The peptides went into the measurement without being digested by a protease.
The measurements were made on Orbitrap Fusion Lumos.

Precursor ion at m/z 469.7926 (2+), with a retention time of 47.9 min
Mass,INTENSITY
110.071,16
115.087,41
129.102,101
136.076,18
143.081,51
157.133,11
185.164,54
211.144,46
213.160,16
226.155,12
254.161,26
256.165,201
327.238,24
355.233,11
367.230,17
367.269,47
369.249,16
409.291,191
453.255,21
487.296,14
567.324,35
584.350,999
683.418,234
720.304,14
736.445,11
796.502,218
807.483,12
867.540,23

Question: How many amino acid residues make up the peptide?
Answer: Length: 9 residues.

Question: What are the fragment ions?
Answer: y5 = 584.350 | y6 = 683.418 | y7 = 796.502 | b3 = 256.165 | int. LV-28 = 185.164 | b2 = 143.081 | a2 = 115.087 | y5-17 = 567.324 | int. PR = 254.161 | a4 = 327.238 | y8 = 867.540 | int. PRQA = 453.255 | int. LV = 213.160 | y4 = 487.296 | b8 = 807.483 | b4 = 355.233 | b7 = 736.445

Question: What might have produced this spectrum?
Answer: {"AALVPRQAL": "99%"}

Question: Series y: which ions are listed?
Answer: y4, y5, y6, y7 and y8.

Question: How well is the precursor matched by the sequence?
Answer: The mass error is -0.3 ppm, as the calculated m/z is 469.7927.

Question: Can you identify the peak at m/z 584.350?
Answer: The ion y5 accounts for m/z 584.350: the last 5 residues (PRQAL), charge 1+.